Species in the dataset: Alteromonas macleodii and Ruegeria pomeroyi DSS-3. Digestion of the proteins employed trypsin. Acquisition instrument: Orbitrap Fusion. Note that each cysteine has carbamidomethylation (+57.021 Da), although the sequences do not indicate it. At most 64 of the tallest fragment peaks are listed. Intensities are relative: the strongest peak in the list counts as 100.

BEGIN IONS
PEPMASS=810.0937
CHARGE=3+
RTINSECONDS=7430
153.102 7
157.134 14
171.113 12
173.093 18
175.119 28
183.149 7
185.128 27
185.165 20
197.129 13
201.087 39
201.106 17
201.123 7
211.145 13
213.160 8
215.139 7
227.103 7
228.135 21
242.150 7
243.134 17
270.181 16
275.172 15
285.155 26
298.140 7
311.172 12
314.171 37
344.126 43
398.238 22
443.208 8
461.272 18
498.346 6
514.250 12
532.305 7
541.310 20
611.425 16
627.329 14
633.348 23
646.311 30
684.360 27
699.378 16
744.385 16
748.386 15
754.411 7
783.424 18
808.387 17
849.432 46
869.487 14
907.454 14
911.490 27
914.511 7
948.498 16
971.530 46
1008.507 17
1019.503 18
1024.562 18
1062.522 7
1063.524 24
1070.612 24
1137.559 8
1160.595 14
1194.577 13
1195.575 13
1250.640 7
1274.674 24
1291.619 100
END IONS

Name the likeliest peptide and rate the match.
AELEALGVQILPMDVTDTASVQK (prob. 0.99)

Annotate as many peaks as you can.
y2 +QK = 275.172, y4 +SV = 461.272, y5 +A = 532.305, y6 +T = 633.348, y7 +D = 748.386, y8 +T = 849.432, y9 +V = 948.498, y10 +D = 1063.524, y11 +M = 1194.577, y12 +P = 1291.619, y12(2+) = 646.311, b2 +AE = 201.087, b3 +L = 314.171, b4 +E = 443.208, b5 +A = 514.250, b6 +L = 627.329, b7 +G = 684.360, b8 +V = 783.424, b9 +Q = 911.490, b10 +I = 1024.562, a2 = 173.093, internal AL-28 = 157.134, internal LG = 171.113, internal LP-28 = 183.149, internal AL = 185.128, internal VT = 201.123, internal LP = 211.145, internal EL-28 = 215.139, internal VQ = 228.135, internal QI = 242.150, internal EL = 243.134, internal LGV = 270.181, internal GVQ = 285.155, internal PMD = 344.126, internal LGVQ = 398.238, y11 isotope = 1195.575